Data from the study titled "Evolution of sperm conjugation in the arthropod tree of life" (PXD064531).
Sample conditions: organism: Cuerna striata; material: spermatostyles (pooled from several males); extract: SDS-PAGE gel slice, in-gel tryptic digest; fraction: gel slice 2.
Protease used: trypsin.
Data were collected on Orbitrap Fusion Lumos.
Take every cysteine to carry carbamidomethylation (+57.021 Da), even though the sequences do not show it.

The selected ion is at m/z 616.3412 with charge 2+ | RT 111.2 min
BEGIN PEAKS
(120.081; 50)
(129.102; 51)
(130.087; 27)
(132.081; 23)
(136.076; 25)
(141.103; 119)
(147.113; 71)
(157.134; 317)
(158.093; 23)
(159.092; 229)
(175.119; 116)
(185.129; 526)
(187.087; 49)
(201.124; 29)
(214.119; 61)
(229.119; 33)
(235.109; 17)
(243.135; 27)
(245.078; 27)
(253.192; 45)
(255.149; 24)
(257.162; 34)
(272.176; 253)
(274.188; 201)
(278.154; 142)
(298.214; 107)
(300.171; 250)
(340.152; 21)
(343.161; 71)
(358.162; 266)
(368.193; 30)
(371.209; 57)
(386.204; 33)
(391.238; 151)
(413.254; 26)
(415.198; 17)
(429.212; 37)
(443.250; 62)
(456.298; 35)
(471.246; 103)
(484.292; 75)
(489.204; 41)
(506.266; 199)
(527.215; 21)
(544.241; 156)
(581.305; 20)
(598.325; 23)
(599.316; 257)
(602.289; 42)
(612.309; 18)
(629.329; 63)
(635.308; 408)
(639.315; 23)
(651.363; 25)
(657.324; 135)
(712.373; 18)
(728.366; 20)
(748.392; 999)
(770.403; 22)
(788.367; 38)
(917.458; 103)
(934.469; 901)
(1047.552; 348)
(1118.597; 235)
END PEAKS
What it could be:
1. LALWIEDLMK | 99%
PTMs: none
Molecular formula: C58H94N12O15S
Calculated mass: 1230.6682 Da
Precursor mass error: -0.3 ppm
Share of listed intensity explained: 77%
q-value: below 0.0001
Protein match: Uncharacterized protein (g.23426, A0A1B6EKV8)
Fragment ions: 147.11 (y1) | 278.15 (y2) | 391.24 (y3) | 506.27 (y4) | 635.31 (y5) | 748.39 (y6) | 934.47 (y7) | 1047.55 (y8) | 1118.60 (y9) | 185.13 (b2) | 298.21 (b3) | 484.29 (b4) | 129.10 (y1-H2O) | 130.09 (y1-NH3) | 157.13 (a2) | 456.30 (a4) | 201.12 (int(DL-CO)) | 229.12 (int(DL)) | 243.14 (int(IE)) | 245.08 (int(ED)) | 272.18 (int(LW-CO)) | 300.17 (int(LW)) | 340.15 (int(IED-H2O)) | 358.16 (int(IED)) | 371.21 (int(ALW)) | 413.25 (int(LWI)) | 429.21 (int(WIE)) | 471.25 (int(IEDL)) | 489.20 (int(EDLM)) | 544.24 (int(WIED)) | 159.09 (W immonium)